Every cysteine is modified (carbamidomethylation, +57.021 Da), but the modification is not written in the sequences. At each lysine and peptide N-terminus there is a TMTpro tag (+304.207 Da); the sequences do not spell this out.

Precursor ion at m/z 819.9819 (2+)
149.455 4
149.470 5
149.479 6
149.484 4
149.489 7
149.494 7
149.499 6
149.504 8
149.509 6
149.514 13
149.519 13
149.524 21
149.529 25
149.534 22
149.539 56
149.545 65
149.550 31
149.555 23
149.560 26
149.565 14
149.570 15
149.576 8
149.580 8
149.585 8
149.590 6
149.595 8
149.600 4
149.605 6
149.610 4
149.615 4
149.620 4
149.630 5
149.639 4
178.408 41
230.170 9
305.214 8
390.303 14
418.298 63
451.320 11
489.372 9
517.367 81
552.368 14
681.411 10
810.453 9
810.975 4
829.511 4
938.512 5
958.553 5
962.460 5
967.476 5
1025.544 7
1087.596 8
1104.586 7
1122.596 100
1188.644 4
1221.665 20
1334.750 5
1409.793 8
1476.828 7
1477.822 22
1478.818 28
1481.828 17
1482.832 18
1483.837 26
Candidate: LVPSQEETK
Match probability: 99%
Close rivals: none close
Modified residues: only the fixed ones
Theoretical neutral mass: 1637.9485 Da
Matched intensity: 38%
Bonds covered: 8 of 8
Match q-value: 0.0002
Source protein: Nuclear autoantigenic sperm protein (NASP, P49321)
Taxon: Homo sapiens
Measured neutral mass: 1637.949 Da
Annotated peaks:
intact tag: 305.214
a1: 390.303
b1: 418.298
y1: 451.320
a2: 489.372
b2: 517.367
y2: 552.368
y3: 681.411
y4: 810.453
parent-H2O²⁺: 810.975
b5: 829.511
y5: 938.512
b6: 958.553
y6: 1025.544
b7: 1087.596
y7-H2O: 1104.586
y7: 1122.596
b8: 1188.644
y8: 1221.665

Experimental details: Sample from Homo sapiens. The enzyme used for digestion was trypsin. Instrument: Orbitrap Fusion Lumos; fragmentation: HCD.